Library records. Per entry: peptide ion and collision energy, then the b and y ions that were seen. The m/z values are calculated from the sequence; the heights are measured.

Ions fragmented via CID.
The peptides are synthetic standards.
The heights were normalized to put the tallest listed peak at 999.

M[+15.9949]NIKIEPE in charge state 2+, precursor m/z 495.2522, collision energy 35
[148.060,33] <y1>
[245.113,816] <y2>
[252.136,2] <b4^2+>
[262.086,58] <b2>
[308.171,4] <y5^2+>
[308.678,2] <b5^2+>
[364.713,9] <y6^2+>
[373.199,21] <b6^2+>
[374.156,35] <y3>
[375.170,178] <b3>
[421.726,182] <b7^2+>
[421.735,182] <y7^2+>
[487.240,317] <y4>
[503.265,12] <b4>
[615.335,156] <y5>
[616.349,115] <b5>
[728.419,117] <y6>
[745.391,999] <b6>
[842.444,50] <b7>
[842.462,50] <y7>

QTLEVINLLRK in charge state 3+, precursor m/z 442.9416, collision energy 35
[147.113,15] <y1>
[152.111,1] <y2^2+>
[208.653,5] <y3^2+>
[230.114,21] <b2>
[265.195,19] <y4^2+>
[303.214,11] <y2>
[322.216,143] <y5^2+>
[343.198,14] <b3>
[378.758,628] <y6^2+>
[416.298,151] <y3>
[428.292,999] <y7^2+>
[472.240,5] <b4>
[492.814,729] <y8^2+>
[529.382,68] <y4>
[549.356,519] <y9^2+>
[571.309,32] <b5>
[590.856,88] <b10^2+>
[599.880,73] <y10^2+>
[643.425,174] <y5>
[684.393,5] <b6>
[756.509,13] <y6>
[798.436,3] <b7>
[855.577,1] <y7>
[911.520,1] <b8>

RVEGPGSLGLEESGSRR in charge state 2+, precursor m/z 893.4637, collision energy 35
[256.177,3] <b2>
[331.220,3] <y2>
[385.219,101] <b3>
[418.252,3] <y3>
[427.230,1] <b9^2+>
[442.241,9] <b4>
[467.241,2] <y8^2+>
[475.274,5] <y4>
[539.294,4] <b5>
[548.293,1] <b11^2+>
[552.294,1] <y10^2+>
[562.306,42] <y5>
[595.810,2] <y11^2+>
[596.315,8] <b6>
[624.321,1] <y12^2+>
[656.331,4] <b13^2+>
[683.347,9] <b7>
[691.348,47] <y6>
[701.358,25] <y14^2+>
[728.357,3] <b15^2+>
[765.879,16] <y15^2+>
[796.431,9] <b8>
[806.408,358] <b16^2+>
[815.413,999] <y16^2+>
[820.391,15] <y7>
[853.453,21] <b9>
[933.475,3] <y8>
[966.537,8] <b10>
[990.496,5] <y9>
[1095.579,108] <b11>
[1103.580,3] <y10>
[1190.612,5] <y11>
[1224.622,106] <b12>
[1247.634,6] <y12>
[1311.654,9] <b13>
[1344.687,6] <y13>
[1368.675,16] <b14>
[1401.708,90] <y14>
[1455.707,18] <b15>
[1530.751,5] <y15>
[1611.808,255] <b16>
[1629.819,5] <y16>

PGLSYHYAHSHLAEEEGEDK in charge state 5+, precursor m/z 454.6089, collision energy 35
[147.113,40] <y1>
[155.081,14] <b2>
[196.095,9] <y3^2+>
[224.606,91] <y4^2+>
[262.140,231] <y2>
[268.166,10] <b3>
[289.127,62] <y5^2+>
[328.164,37] <b6^2+>
[342.831,25] <b9^3+>
[353.648,62] <y6^2+>
[355.198,26] <b4>
[386.175,33] <y10^3+>
[391.182,82] <y3>
[415.186,28] <y11^3+>
[417.528,386] <b11^3+>
[418.169,93] <y7^2+>
[445.214,579] <b8^2+>
[448.204,999] <y4>
[453.688,3] <y8^2+>
[478.902,418] <b13^3+>
[484.551,8] <y13^3+>
[510.230,32] <y9^2+>
[513.743,53] <b9^2+>
[518.261,37] <b5>
[538.906,20] <y14^3+>
[564.930,896] <b15^3+>
[577.246,200] <y5>
[584.592,120] <y15^3+>
[607.945,356] <b16^3+>
[625.789,91] <b11^2+>
[626.952,54] <b17^3+>
[638.947,17] <y16^3+>
[655.320,18] <b6>
[682.331,27] <b12^2+>
[705.652,19] <y18^3+>
[706.289,25] <y6>
[708.308,9] <b19^3+>
[717.849,7] <b13^2+>
[724.659,6] <y19^3+>
[726.323,3] <y13^2+>
[782.371,16] <b14^2+>
[807.855,1] <y14^2+>
[818.383,1] <b7>
[835.332,2] <y7>
[846.892,3] <b15^2+>
[876.385,3] <y15^2+>
[889.420,4] <b8>
[1001.432,1] <y17^2+>
[1026.479,1] <b9>
[1250.570,1] <b11>

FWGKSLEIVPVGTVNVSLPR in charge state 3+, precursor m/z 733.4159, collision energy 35
[260.139,3] <b4^2+>
[272.172,184] <y2>
[286.182,2] <y5^2+>
[334.155,29] <b2>
[343.203,14] <y6^2+>
[360.197,11] <b6^2+>
[385.256,271] <y3>
[391.176,8] <b3>
[424.719,15] <b7^2+>
[443.261,30] <y8^2+>
[471.772,15] <y9^2+>
[472.288,191] <y4>
[481.261,75] <b8^2+>
[519.271,29] <b4>
[530.795,188] <b9^2+>
[569.833,999] <y11^2+>
[571.356,107] <y5>
[579.321,80] <b10^2+>
[606.303,13] <b5>
[619.367,134] <y12^2+>
[628.856,97] <b11^2+>
[657.366,93] <b12^2+>
[675.909,34] <y13^2+>
[685.399,264] <y6>
[707.890,115] <b13^2+>
[719.388,64] <b6>
[740.430,8] <y14^2+>
[757.424,92] <b14^2+>
[784.468,72] <y7>
[796.972,13] <y15^2+>
[814.446,97] <b15^2+>
[840.488,29] <y16^2+>
[848.430,43] <b7>
[863.980,152] <b16^2+>
[885.515,94] <y8>
[904.536,32] <y17^2+>
[907.496,581] <b17^2+>
[933.046,39] <y18^2+>
[942.537,194] <y9>
[961.514,184] <b8>
[964.038,561] <b18^2+>
[1012.564,12] <b19^2+>
[1026.086,21] <y19^2+>
[1041.605,46] <y10>
[1060.583,757] <b9>
[1138.658,310] <y11>
[1157.635,10] <b10>
[1237.726,4] <y12>
[1256.704,17] <b11>
[1313.725,5] <b12>
[1350.810,1] <y13>
[1513.841,3] <b14>

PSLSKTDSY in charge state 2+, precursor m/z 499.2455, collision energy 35
[182.081,147] <y1>
[185.092,290] <b2>
[269.113,192] <y2>
[298.176,88] <b3>
[307.679,1] <b6^2+>
[365.193,102] <b7^2+>
[384.140,25] <y3>
[385.208,110] <b4>
[407.203,22] <y7^2+>
[408.709,117] <b8^2+>
[485.188,58] <y4>
[513.303,74] <b5>
[613.283,179] <y5>
[614.351,93] <b6>
[700.315,785] <y6>
[729.378,236] <b7>
[813.399,999] <y7>
[816.410,200] <b8>
[900.431,667] <y8>

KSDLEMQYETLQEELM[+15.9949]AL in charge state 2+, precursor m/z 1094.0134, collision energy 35
[331.161,8] <b3>
[350.174,45] <y3>
[444.245,27] <b4>
[463.258,42] <y4>
[573.288,110] <b5>
[592.301,33] <y5>
[613.274,10] <b10^2+>
[704.328,105] <b6>
[721.344,71] <y6>
[798.367,50] <b13^2+>
[832.387,213] <b7>
[849.402,264] <y7>
[862.888,92] <b14^2+>
[919.430,148] <b15^2+>
[962.486,542] <y8>
[992.948,387] <b16^2+>
[995.450,213] <b8>
[1028.466,999] <b17^2+>
[1063.534,180] <y9>
[1124.493,264] <b9>
[1192.577,111] <y10>
[1225.541,139] <b10>
[1338.625,403] <b11>
[1355.640,151] <y11>
[1466.683,194] <b12>
[1483.698,119] <y12>
[1595.726,121] <b13>
[1614.739,83] <y13>
[1724.768,97] <b14>
[1743.782,22] <y14>
[1837.852,125] <b15>
[1856.866,20] <y15>
[1971.893,6] <y16>
[1984.888,3] <b16>

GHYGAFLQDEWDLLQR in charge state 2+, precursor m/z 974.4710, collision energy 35
[358.151,69] <b3>
[415.172,92] <b4>
[416.262,48] <y3>
[437.714,21] <b8^2+>
[486.210,151] <b5>
[495.227,30] <b9^2+>
[529.346,176] <y4>
[633.278,225] <b6>
[644.373,133] <y5>
[658.336,89] <y10^2+>
[710.302,87] <b12^2+>
[731.870,161] <y11^2+>
[746.362,272] <b7>
[766.844,82] <b13^2+>
[767.388,88] <y12^2+>
[823.386,190] <b14^2+>
[830.452,228] <y6>
[874.421,233] <b8>
[877.431,185] <y14^2+>
[887.415,193] <b15^2+>
[945.960,999] <y15^2+>
[959.495,354] <y7>
[989.448,128] <b9>
[1074.521,250] <y8>
[1118.490,74] <b10>
[1202.580,243] <y9>
[1304.569,125] <b11>
[1315.664,241] <y10>
[1419.596,84] <b12>
[1462.733,203] <y11>
[1532.680,85] <b13>
[1533.770,97] <y12>
[1590.791,180] <y13>
[1645.765,47] <b14>
[1753.854,94] <y14>
[1773.823,52] <b15>

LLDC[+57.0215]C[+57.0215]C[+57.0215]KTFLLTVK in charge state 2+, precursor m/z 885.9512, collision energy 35
[342.202,77] <b3>
[347.229,113] <y3>
[411.260,100] <y7^2+>
[460.313,105] <y4>
[475.308,44] <y8^2+>
[502.233,119] <b4>
[526.222,154] <b8^2+>
[555.323,326] <y9^2+>
[573.397,209] <y5>
[635.338,70] <y10^2+>
[656.298,139] <b10^2+>
[662.264,45] <b5>
[715.354,668] <y11^2+>
[720.465,229] <y6>
[763.364,272] <b12^2+>
[812.898,308] <b13^2+>
[821.513,560] <y7>
[822.294,999] <b6>
[829.409,552] <y13^2+>
[949.608,184] <y8>
[950.389,30] <b7>
[1051.437,80] <b8>
[1109.639,110] <y9>
[1198.505,276] <b9>
[1269.669,62] <y10>
[1311.589,82] <b10>
[1424.673,190] <b11>
[1429.700,37] <y11>
[1525.721,39] <b12>
[1544.727,80] <y12>
[1624.790,192] <b13>

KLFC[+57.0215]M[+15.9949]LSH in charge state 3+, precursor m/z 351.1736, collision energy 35
[122.058,3] <y2^2+>
[156.077,388] <y1>
[178.600,43] <y3^2+>
[195.131,26] <b3^2+>
[242.186,189] <b2>
[243.109,533] <y2>
[252.118,286] <y4^2+>
[275.146,219] <b4^2+>
[332.133,783] <y5^2+>
[356.193,495] <y3>
[389.255,359] <b3>
[405.667,999] <y6^2+>
[448.722,90] <b7^2+>
[462.209,108] <y7^2+>
[503.228,374] <y4>
[549.285,256] <b4>
[663.259,10] <y5>
[696.321,142] <b5>
[809.405,1] <b6>
[810.327,1] <y6>

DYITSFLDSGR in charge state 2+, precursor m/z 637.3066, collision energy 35
[232.140,13] <y2>
[274.145,2] <y5^2+>
[279.098,276] <b2>
[319.172,81] <y3>
[392.182,220] <b3>
[434.199,252] <y4>
[441.719,29] <y8^2+>
[493.229,240] <b4>
[498.261,249] <y9^2+>
[547.283,633] <y5>
[580.261,111] <b5>
[694.352,654] <y6>
[727.330,320] <b6>
[781.384,552] <y7>
[840.414,164] <b7>
[882.432,999] <y8>
[955.441,65] <b8>
[995.516,243] <y9>
[1042.473,27] <b9>
[1099.494,8] <b10>

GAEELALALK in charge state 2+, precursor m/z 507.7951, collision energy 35
[147.113,59] <y1>
[258.108,136] <b3>
[258.181,136] <y5^2+>
[260.197,606] <y2>
[314.723,23] <y6^2+>
[331.234,991] <y3>
[379.245,10] <y7^2+>
[387.151,229] <b4>
[443.766,488] <y8^2+>
[444.318,959] <y4>
[479.284,111] <y9^2+>
[500.235,374] <b5>
[515.355,999] <y5>
[571.272,515] <b6>
[628.439,559] <y6>
[684.356,660] <b7>
[755.393,774] <b8>
[757.482,533] <y7>
[868.477,539] <b9>
[886.524,225] <y8>
[957.562,1] <y9>

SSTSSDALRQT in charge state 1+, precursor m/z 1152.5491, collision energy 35
[363.151,2] <b4>
[404.225,10] <y3>
[450.183,1] <b5>
[517.309,29] <y4>
[565.210,24] <b6>
[588.346,999] <y5>
[636.247,14] <b7>
[703.373,54] <y6>
[749.331,25] <b8>
[790.405,22] <y7>
[877.437,94] <y8>
[905.432,458] <b9>
[978.485,62] <y9>
[1033.491,326] <b10>
[1065.517,24] <y10>